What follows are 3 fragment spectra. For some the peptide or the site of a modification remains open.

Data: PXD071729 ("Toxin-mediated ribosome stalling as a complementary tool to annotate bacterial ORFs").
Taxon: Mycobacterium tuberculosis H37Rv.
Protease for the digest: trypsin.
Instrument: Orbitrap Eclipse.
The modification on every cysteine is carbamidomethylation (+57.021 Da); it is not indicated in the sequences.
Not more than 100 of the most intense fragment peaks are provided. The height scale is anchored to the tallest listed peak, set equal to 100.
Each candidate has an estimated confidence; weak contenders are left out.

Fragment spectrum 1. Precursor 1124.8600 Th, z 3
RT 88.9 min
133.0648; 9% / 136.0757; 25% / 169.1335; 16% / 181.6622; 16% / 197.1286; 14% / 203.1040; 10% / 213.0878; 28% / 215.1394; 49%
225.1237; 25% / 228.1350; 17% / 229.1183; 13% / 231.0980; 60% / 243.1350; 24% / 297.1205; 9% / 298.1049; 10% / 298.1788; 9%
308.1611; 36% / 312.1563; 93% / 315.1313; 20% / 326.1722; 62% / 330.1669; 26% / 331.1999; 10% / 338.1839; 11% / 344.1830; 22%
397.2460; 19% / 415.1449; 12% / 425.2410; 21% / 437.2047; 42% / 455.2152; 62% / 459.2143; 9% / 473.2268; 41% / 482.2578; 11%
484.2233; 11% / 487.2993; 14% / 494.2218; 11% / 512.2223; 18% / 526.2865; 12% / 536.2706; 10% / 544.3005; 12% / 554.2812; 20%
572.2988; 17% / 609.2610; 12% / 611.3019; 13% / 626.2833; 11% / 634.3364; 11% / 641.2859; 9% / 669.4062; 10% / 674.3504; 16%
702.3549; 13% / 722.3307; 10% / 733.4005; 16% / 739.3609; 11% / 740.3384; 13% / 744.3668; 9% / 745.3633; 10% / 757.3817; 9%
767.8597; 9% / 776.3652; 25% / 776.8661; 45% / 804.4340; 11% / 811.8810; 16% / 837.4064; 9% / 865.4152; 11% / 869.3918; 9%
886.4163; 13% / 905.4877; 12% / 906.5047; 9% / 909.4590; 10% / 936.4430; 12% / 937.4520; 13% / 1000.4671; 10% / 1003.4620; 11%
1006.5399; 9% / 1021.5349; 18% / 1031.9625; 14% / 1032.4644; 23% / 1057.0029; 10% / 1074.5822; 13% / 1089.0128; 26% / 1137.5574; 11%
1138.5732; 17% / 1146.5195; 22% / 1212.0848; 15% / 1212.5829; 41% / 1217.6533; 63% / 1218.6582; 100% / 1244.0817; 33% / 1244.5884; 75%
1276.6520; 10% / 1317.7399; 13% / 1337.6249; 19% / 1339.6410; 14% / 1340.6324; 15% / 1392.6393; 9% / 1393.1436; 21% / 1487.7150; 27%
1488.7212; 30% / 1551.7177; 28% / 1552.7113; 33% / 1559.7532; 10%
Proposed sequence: ELTEVQGEPVDIGGYYAPDSDMTTAVM[+15.9949]RPSK (0.99)
Labelled peaks: {"136.0757": "Y immonium", "215.1394": "a2", "225.1237": "b2-H2O", "228.1350": "internal IGG", "243.1350": "b2", "297.1205": "internal QGE-H2O", "312.1563": "internal PVD", "315.1313": "internal QGE", "326.1722": "b3-H2O", "330.1669": "internal TEV", "331.1999": "y3", "344.1830": "b3", "415.1449": "internal PDSD", "425.2410": "internal PVDI", "455.2152": "b4-H2O", "473.2268": "b4", "487.2993": "y4", "544.3005": "a5", "554.2812": "b5-H2O", "572.2988": "b5", "634.3364": "y5", "669.4062": "y6-CH4SO", "733.4005": "y6", "739.3609": "b7-H2O", "740.3384": "b7-NH3", "744.3668": "y14-CH4SO++", "757.3817": "b7", "767.8597": "y14-NH3++", "776.3652": "y14++", "776.8661": "y14++ M+1", "804.4340": "y7", "811.8810": "y15++", "869.3918": "b8-NH3", "886.4163": "b8", "905.4877": "y8", "1003.4620": "y18++", "1006.5399": "y9", "1031.9625": "y19++", "1032.4644": "y19++ M+1", "1212.0848": "y23-CH4SO++", "1212.5829": "y23-CH4SO++ M+1", "1244.0817": "y23++", "1244.5884": "y23++ M+1", "1339.6410": "y12", "1392.6393": "y26-NH3++", "1393.1436": "y26-NH3++ M+1", "1487.7150": "y14-CH4SO", "1488.7212": "y14-CH4SO M+1", "1551.7177": "y14", "1552.7113": "y14 M+1"}

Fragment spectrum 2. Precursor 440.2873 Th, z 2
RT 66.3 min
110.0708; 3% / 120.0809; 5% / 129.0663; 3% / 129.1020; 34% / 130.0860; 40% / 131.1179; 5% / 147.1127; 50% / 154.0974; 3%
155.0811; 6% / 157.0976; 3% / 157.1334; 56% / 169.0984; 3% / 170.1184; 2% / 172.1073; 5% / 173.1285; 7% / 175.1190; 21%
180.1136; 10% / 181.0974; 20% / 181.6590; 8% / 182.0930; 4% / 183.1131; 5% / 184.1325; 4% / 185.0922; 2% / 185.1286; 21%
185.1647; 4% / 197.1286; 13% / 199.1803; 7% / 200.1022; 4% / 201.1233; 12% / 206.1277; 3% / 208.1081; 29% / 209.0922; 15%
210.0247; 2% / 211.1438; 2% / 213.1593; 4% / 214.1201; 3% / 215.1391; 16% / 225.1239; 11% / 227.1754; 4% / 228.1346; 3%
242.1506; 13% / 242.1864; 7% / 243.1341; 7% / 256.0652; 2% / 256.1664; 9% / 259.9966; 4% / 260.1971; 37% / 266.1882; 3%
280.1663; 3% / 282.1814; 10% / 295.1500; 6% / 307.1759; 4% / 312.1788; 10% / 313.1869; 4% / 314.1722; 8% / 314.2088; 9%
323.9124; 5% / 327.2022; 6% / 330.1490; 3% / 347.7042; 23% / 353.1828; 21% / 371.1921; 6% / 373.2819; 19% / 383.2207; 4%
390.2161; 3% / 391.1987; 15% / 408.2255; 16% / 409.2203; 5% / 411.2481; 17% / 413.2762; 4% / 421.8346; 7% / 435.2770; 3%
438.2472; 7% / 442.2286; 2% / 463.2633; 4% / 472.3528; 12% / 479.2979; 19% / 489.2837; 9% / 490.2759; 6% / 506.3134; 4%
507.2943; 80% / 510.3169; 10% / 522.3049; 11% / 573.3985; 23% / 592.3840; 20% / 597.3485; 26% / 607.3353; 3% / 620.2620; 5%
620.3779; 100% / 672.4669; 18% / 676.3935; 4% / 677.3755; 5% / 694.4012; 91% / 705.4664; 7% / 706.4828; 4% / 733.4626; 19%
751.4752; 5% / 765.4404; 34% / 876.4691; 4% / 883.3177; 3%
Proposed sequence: KVKTYLK (0.75)
Labelled peaks: {"129.1020": "y1-H2O", "130.0860": "y1-NH3", "147.1127": "y1", "211.1438": "b2-NH3", "242.1864": "y2-H2O", "260.1971": "y2", "592.3840": "a5", "620.3779": "b5", "705.4664": "a6", "733.4626": "b6", "751.4752": "y6"}
Another precursor seems to contribute: ALELQAPSVVHR/3 at m/z 440.59, with y1 175.1190, b2 185.1286, y2 312.1788, b3 314.1722, y3 411.2481, y4 510.3169, y5 597.3485, y6 694.4012, y7 765.4404

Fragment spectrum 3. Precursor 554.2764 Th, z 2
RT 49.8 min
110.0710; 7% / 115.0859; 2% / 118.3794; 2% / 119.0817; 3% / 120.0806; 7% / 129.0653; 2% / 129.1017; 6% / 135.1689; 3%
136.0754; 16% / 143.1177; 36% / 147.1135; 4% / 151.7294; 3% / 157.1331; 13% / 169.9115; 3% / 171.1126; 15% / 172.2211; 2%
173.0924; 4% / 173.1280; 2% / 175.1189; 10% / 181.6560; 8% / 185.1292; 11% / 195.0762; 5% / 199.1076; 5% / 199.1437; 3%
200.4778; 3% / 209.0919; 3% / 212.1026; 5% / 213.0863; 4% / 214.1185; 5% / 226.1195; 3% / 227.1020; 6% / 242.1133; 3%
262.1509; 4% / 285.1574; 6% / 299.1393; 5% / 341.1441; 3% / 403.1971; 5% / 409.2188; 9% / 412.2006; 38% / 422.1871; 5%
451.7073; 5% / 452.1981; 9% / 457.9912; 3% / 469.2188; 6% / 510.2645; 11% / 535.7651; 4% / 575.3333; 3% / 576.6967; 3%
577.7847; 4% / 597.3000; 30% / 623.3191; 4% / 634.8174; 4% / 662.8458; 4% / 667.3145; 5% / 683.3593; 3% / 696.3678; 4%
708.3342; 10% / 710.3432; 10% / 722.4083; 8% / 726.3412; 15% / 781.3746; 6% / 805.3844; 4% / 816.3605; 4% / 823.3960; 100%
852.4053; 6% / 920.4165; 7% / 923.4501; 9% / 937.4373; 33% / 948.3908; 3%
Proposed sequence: AVNPESTFSR (0.99)
Labelled peaks: {"120.0806": "F immonium", "143.1177": "a2", "171.1126": "b2", "175.1189": "y1", "199.1076": "internal PE-CO", "209.0919": "internal PE-H2O", "212.1026": "internal NP", "214.1185": "internal VN", "227.1020": "internal PE", "262.1509": "y2", "285.1574": "b3", "341.1441": "internal NPE", "403.1971": "y7-H2O++", "409.2188": "y3", "412.2006": "y7++", "469.2188": "y8++", "510.2645": "y4", "597.3000": "y5", "708.3342": "y6-H2O", "726.3412": "y6", "805.3844": "y7-H2O", "823.3960": "y7", "920.4165": "y8-NH3", "937.4373": "y8"}